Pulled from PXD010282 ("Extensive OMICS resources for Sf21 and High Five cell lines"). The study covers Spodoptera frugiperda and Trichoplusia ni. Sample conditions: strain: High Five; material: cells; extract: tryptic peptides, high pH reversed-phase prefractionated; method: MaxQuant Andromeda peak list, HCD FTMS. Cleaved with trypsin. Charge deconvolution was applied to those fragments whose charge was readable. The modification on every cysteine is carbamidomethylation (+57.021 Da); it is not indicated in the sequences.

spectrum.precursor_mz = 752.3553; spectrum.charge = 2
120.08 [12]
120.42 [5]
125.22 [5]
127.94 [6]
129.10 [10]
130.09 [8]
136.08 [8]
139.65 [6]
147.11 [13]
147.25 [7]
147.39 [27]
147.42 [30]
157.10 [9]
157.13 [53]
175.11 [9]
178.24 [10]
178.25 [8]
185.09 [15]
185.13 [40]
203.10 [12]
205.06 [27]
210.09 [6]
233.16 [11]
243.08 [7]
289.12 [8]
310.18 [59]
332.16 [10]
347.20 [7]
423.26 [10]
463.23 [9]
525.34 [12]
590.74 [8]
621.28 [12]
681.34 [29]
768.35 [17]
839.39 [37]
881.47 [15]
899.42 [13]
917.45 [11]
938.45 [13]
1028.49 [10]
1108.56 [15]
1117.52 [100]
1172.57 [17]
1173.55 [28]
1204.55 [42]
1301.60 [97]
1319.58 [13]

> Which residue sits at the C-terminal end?
K = lysine.

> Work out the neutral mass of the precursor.
Using (m/z − 1.00728) × 2, the mass is 1502.696 Da.

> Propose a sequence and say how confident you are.
AIM[Oxidation]GSM[Oxidation]TVEEIYK - high, 99%

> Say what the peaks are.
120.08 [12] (?)
120.42 [5] (?)
125.22 [5] (?)
127.94 [6] (?)
129.10 [10] (y1-H2O)
130.09 [8] (y1-NH3)
136.08 [8] (immonium Y)
139.65 [6] (?)
147.11 [13] (y1)
147.25 [7] (?)
147.39 [27] (?)
147.42 [30] (?)
157.10 [9] (?)
157.13 [53] (a2)
175.11 [9] (?)
178.24 [10] (?)
178.25 [8] (?)
185.09 [15] (?)
185.13 [40] (b2)
203.10 [12] (?)
205.06 [27] (?)
210.09 [6] (?)
233.16 [11] (?)
243.08 [7] (?)
289.12 [8] (?)
310.18 [59] (y2)
332.16 [10] (b3)
347.20 [7] (?)
423.26 [10] (y3)
463.23 [9] (?)
525.34 [12] (?)
590.74 [8] (?)
621.28 [12] (?)
681.34 [29] (y5)
768.35 [17] (?)
839.39 [37] (?)
881.47 [15] (y7)
899.42 [13] (?)
917.45 [11] (?)
938.45 [13] (?)
1028.49 [10] (y8)
1108.56 [15] (?)
1117.52 [100] (?)
1172.57 [17] (y10)
1173.55 [28] (?)
1204.55 [42] (?)
1301.60 [97] (?)
1319.58 [13] (y11)

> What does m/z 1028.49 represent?
You are looking at y8 at m/z 1028.49, which corresponds to the last 8 residues (MTVEEIYK), charge 1+.